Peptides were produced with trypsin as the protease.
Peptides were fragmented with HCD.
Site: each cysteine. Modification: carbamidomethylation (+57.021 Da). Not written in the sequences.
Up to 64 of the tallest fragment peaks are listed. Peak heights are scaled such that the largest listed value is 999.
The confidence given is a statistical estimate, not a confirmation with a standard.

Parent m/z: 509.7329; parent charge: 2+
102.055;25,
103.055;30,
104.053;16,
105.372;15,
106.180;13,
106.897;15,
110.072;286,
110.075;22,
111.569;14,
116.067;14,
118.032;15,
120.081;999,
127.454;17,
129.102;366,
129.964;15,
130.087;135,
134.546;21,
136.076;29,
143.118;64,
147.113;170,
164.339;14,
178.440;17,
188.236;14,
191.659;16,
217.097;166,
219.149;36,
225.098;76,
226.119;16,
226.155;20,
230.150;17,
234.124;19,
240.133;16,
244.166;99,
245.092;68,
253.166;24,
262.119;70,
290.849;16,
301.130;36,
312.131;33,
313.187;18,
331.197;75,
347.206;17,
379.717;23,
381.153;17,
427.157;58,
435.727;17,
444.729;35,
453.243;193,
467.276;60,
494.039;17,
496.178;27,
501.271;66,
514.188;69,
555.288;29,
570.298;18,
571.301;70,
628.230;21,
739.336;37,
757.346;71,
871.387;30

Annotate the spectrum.
147.113 [y1], 244.166 [y2], 331.197 [y3], 555.288 [y5], 757.346 [y7], 871.387 [y8], 262.119 [b2], 129.102 [y1-H2O], 130.087 [y1-NH3], 226.155 [y2-H2O], 313.187 [y3-H2O], 226.119 [y4-NH3²⁺], 739.336 [y7-H2O], 245.092 [b2-NH3], 234.124 [a2], 225.098 [int. SH], 312.131 [int. SHS], 427.157 [int. SDSH], 110.072 [immonium H], 120.081 [immonium F]

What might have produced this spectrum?
FNSDSHSPK [0.99]

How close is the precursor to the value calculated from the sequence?
theoretical_mz=509.7331; error=-0.3 ppm.

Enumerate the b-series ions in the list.
b2.

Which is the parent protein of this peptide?
Rho GTPase-activating protein 12 (Arhgap12, Q8C0D4), residues 157 to 165.

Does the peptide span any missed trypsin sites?
None.